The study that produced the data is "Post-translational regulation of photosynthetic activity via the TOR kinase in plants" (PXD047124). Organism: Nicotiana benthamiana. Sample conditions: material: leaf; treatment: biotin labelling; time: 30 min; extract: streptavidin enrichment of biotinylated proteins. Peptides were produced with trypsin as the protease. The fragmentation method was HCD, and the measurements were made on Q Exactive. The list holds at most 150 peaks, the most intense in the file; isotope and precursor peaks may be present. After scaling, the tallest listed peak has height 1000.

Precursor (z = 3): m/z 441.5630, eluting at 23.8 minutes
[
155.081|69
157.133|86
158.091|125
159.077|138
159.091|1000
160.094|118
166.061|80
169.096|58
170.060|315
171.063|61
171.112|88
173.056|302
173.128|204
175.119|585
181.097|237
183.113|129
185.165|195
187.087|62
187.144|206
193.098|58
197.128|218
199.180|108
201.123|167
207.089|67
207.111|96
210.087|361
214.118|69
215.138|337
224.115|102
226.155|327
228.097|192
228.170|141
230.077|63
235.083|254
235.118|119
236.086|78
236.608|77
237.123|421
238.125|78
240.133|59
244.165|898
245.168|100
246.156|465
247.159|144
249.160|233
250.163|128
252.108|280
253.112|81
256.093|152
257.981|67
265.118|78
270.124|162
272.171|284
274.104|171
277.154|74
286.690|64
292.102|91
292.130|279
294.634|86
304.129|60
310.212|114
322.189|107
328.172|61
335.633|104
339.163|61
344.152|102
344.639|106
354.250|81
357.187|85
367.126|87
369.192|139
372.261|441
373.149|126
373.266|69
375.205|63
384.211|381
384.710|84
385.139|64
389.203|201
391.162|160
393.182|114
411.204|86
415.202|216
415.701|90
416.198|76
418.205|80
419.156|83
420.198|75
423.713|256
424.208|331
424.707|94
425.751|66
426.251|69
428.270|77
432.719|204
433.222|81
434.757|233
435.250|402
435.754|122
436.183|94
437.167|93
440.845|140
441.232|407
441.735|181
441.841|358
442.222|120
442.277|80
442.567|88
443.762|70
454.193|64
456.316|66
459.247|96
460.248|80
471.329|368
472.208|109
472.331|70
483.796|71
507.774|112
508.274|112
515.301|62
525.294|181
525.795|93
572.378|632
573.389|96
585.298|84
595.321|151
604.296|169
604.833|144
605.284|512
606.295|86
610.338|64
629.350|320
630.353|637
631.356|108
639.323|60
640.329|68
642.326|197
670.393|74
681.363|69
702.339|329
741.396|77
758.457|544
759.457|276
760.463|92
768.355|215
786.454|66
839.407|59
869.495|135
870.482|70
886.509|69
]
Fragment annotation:
| m/z | ion |
|---|---|
| 244.165 | y2 +PK |
| 372.261 | y3 +K |
| 471.329 | y4 +V |
| 572.378 | y5 +T |
| 286.690 | y5^2+ |
| 758.457 | y6 +W |
| 886.509 | y7 +Q |
| 443.762 | y7^2+ |
| 525.294 | y8^2+ +Y |
| 173.056 | b2 +N[Deamidated]G |
| 274.104 | b3 +T |
| 437.167 | b4 +Y |
| 226.155 | y2-H2O |
| 354.250 | y3-H2O |
| 869.495 | y7-NH3 |
| 434.757 | y7-H2O^2+ |
| 435.250 | y7-NH3^2+ |
| 595.321 | y10-H2O^2+ |
| 256.093 | b3-H2O |
| 419.156 | b4-H2O |
| 515.301 | WTVK internal |
| 159.091 | Imm-W |
| 160.094 | Imm-W M+1 |
| 245.168 | y2 M+1 |
| 373.266 | y3 M+1 |
| 435.754 | y7-NH3^2+ M+1 |
| 472.331 | y4 M+1 |
| 525.795 | y8^2+ M+1 |
| 759.457 | y6 M+1 |
| 760.463 | y6 M+2 |
Shortlist:
#1 N[Deamidated]GTYQWTVKPK - 95%
PTMs: deamidation on N1
Molecular formula: C61H91N15O18
Monoisotopic mass: 1321.6667 Da
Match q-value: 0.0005
Precursor neutral mass: 1321.667 Da
Order taken from the database: N1-G2, P10-K11